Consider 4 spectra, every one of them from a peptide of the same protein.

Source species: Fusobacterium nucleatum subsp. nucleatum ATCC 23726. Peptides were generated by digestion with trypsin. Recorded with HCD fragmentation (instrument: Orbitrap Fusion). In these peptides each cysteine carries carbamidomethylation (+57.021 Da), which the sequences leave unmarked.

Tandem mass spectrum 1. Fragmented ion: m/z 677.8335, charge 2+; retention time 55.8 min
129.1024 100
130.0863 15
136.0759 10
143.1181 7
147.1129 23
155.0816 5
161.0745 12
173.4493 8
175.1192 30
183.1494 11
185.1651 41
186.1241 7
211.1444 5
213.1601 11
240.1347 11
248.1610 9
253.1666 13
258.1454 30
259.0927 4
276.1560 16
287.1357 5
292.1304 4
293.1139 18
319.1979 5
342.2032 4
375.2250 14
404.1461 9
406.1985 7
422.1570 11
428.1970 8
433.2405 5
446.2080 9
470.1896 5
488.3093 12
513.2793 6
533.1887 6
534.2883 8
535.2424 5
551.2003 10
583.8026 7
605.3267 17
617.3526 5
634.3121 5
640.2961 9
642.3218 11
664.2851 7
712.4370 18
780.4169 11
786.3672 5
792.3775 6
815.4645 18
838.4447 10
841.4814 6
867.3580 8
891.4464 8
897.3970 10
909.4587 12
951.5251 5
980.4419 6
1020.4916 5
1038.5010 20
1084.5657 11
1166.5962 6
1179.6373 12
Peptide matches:
1) GMKEEYELVEK - confident
Fragment annotation: 129.1024 y1-18; 130.0863 y1-17; 136.0759 imm. Y; 147.1129 y1; 161.0745 a2; 258.1454 y2-18; 276.1560 y2; 342.2032 internal ELV; 375.2250 y3; 404.1461 internal EEY-18; 406.1985 internal YEL; 422.1570 internal EEY; 428.1970 b4-18; 446.2080 b4; 488.3093 y4; 535.2424 internal EYEL; 551.2003 internal EEYE; 583.8026 y9^2; 617.3526 y5; 780.4169 y6; 867.3580 b7; 891.4464 y7-18; 909.4587 y7; 980.4419 b8; 1020.4916 y8-18; 1038.5010 y8; 1166.5962 y9

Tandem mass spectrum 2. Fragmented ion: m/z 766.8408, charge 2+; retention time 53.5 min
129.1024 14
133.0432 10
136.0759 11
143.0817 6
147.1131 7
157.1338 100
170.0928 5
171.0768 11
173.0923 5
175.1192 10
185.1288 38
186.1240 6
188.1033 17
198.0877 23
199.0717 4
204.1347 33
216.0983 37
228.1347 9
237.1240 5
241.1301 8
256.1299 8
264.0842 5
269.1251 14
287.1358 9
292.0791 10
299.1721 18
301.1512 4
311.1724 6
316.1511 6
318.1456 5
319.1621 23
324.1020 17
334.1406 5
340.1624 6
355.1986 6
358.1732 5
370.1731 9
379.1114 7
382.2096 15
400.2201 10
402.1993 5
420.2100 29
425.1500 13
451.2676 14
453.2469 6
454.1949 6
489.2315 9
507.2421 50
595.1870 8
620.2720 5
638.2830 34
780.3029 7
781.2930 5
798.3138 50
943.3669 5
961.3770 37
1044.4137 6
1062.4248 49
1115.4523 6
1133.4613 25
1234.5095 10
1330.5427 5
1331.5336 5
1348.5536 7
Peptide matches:
1) AINTATYCMSTDGK - confident
Fragment annotation: 129.1024 y1-18; 133.0432 imm. C(cam); 136.0759 imm. Y; 147.1131 y1; 157.1338 a2; 173.0923 internal TA; 185.1288 b2; 186.1240 y2-18; 188.1033 internal NT-28; 198.0877 internal NT-18; 204.1347 y2; 216.0983 internal NT; 228.1347 internal IN; 264.0842 internal CM-28; 269.1251 internal NTA-18; 287.1358 internal NTA; 292.0791 internal CM; 299.1721 b3; 301.1512 y3-18; 319.1621 y3; 324.1020 internal YC; 379.1114 internal CMS; 382.2096 b4-18; 400.2201 b4; 402.1993 y4-18; 420.2100 y4; 425.1500 internal TYC; 453.2469 b5-18; 489.2315 y5-18; 507.2421 y5; 620.2720 y6-18; 638.2830 y6; 780.3029 y7-18; 781.2930 y7-17; 798.3138 y7; 943.3669 y8-18; 961.3770 y8; 1044.4137 y9-18; 1062.4248 y9; 1115.4523 y10-18; 1133.4613 y10; 1234.5095 y11; 1330.5427 y12-18; 1331.5336 y12-17; 1348.5536 y12

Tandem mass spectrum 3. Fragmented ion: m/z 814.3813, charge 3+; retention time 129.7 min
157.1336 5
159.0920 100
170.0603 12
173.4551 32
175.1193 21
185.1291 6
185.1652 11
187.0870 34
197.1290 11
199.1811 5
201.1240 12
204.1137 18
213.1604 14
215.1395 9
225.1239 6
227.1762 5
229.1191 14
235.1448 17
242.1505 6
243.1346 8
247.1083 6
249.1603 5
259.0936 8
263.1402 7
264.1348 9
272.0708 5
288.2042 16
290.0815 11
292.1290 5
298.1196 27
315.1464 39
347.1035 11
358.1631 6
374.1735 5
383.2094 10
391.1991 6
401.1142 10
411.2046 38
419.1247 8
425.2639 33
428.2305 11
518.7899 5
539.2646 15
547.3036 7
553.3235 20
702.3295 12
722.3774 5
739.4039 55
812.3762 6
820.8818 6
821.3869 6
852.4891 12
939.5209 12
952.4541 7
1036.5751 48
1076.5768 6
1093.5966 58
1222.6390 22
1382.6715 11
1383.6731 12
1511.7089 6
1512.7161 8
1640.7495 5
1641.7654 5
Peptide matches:
1) [-17.0265]-QLWQYVEECEGPSIWQHLR - confident
Fragment annotation: 159.0920 imm. W; 175.1193 y1; 197.1290 a2; 201.1240 internal SI; 225.1239 b2; 229.1191 internal VE; 235.1448 internal YV-28; 259.0936 internal EE; 263.1402 internal YV; 264.1348 internal QY-28; 272.0708 internal EC-18; 288.2042 y2; 290.0815 internal EC; 292.1290 internal QY; 315.1464 internal WQ; 347.1035 internal CEG; 358.1631 internal VEE; 383.2094 a3; 391.1991 internal QYV; 401.1142 internal EEC-18; 411.2046 b3; 419.1247 internal EEC; 425.2639 y3; 428.2305 internal LWQ; 518.7899 y8^2; 539.2646 b4; 547.3036 y9^2; 553.3235 y4; 702.3295 b5; 722.3774 y5-17; 739.4039 y5; 812.3762 y13-17^2; 820.8818 y13^2; 821.3869 y13^2+i; 852.4891 y6; 939.5209 y7; 1036.5751 y8; 1076.5768 y9-17; 1093.5966 y9; 1222.6390 y10; 1382.6715 y11; 1383.6731 y11+i; 1511.7089 y12; 1512.7161 y12+i; 1640.7495 y13; 1641.7654 y13+i

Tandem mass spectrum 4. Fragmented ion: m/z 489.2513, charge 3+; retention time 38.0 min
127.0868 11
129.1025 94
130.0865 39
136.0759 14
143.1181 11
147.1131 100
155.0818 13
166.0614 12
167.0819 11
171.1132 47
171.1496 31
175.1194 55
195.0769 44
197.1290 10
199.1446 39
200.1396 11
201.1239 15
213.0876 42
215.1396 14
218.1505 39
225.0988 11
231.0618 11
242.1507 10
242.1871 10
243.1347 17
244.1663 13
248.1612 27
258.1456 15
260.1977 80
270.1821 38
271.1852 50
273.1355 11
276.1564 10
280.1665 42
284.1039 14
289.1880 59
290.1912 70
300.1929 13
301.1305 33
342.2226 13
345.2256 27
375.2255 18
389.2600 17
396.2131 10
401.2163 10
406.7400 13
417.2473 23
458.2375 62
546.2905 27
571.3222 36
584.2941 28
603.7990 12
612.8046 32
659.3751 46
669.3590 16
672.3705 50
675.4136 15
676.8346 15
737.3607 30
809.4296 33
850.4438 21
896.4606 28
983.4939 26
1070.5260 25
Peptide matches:
1) IGAGPSSSHTIGPER - confident
Fragment annotation: 143.1181 a2; 171.1132 b2; 175.1194 y1; 242.1507 b3; 396.2131 y7-18^2; 401.2163 y3; 458.2375 y4; 571.3222 y5; 584.2941 y11^2; 603.7990 y12-18^2; 612.8046 y12^2; 672.3705 y6; 676.8346 y14^2; 809.4296 y7; 896.4606 y8; 983.4939 y9; 1070.5260 y10

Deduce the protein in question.
L-serine ammonia-lyase (sdaA, D5RCJ4).

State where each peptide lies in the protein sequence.
IGAGPSSSHTIGPER (10-24), QLWQYVEECEGPSIWQHLR (145-163), GMKEEYELVEK (248-258), AINTATYCMSTDGK (351-364).

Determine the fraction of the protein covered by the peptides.
14% coverage, from 59 of 408 residues.